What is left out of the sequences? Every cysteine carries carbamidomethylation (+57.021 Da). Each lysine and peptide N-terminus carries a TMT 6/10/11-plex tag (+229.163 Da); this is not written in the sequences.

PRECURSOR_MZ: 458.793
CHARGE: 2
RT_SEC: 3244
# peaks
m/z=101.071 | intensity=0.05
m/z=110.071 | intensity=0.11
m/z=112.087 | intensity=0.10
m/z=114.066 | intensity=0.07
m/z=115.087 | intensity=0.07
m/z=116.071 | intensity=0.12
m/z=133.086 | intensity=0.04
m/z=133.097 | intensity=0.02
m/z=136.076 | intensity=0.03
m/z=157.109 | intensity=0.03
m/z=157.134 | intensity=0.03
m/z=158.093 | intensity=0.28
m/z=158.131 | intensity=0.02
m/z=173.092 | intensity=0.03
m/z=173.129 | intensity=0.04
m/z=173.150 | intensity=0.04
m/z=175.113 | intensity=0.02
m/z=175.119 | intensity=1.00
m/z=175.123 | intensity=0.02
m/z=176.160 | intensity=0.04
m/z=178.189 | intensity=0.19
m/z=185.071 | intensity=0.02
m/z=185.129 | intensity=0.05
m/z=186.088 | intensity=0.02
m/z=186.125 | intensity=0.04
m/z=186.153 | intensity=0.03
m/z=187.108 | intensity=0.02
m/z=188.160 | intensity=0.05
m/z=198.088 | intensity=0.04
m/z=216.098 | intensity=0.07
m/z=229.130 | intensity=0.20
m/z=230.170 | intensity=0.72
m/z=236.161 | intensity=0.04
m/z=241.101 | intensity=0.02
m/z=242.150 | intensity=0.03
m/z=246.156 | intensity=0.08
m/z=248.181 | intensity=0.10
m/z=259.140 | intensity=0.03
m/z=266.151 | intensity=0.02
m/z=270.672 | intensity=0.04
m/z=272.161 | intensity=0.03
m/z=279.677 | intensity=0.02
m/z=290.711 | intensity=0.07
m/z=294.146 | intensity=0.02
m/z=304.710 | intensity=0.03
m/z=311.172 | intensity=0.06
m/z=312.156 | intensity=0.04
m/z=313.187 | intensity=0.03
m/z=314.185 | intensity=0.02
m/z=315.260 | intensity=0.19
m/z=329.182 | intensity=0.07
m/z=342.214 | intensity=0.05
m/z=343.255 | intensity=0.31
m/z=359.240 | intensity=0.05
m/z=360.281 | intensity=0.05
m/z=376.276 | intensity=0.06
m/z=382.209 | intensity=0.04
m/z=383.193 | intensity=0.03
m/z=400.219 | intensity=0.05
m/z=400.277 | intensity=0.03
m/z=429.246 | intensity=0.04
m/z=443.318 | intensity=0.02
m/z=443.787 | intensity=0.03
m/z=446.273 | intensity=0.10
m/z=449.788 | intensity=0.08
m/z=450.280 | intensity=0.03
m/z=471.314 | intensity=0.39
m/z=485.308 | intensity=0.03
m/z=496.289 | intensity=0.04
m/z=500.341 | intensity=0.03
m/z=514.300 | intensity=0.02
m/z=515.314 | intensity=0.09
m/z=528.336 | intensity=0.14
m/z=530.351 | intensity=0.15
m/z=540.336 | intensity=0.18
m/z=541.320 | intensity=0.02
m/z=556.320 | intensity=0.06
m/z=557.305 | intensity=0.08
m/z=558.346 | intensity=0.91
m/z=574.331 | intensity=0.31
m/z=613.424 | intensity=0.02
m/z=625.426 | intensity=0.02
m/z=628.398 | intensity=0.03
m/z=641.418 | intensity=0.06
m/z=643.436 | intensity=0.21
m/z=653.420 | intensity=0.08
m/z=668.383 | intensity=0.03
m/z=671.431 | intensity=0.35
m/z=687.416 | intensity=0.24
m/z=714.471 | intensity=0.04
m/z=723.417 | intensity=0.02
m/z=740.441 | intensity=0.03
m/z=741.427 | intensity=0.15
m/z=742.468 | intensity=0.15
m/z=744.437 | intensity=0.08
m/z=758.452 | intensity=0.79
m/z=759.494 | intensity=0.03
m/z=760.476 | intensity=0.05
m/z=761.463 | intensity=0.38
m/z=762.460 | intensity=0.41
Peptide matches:
1. LGGTLAR (confidence 80%)
Observed mass: 915.571 Da
Ion assignments: y1 (175.119) | b4 (558.346) | cleaved tag (230.170) | b5 (671.431) | y6 (574.331) | b1 (343.255) | y1-NH3 (158.093) | a5 (643.436) | y2-NH3 (229.130) | a1 (315.260) | b4-H2O (540.336) | a4 (530.351) | b6 (742.468) | imm R-NH3 (112.087) | precursor-H2O++ (449.788) | b5-H2O (653.420) | y6-NH3 (557.305) | y2 (246.156) | internal GGTL (329.182) | internal GGT (216.098) | y6-H2O (556.320) | y3-NH3 (342.214) | y3 (359.240) | a6 (714.471) | internal GGT-H2O (198.088) | y1-H2O (157.109) | precursor-NH3++ (450.280) | internal GTL (272.161) | b2 (400.277)

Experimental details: Material from Homo sapiens was analysed. Micro-dissected arteriolar rings lysed in urea/thiourea/CHAPS buffer, FASP tryptic digestion, TMT 10-plex labelling, pooled, high-pH reverse-phase offline fractionation, low-pH nano-LC-MS/MS with data-dependent top-15 HCD on Orbitrap. Digestion: trypsin. MS2 spectra: HCD, acquired on Q Exactive.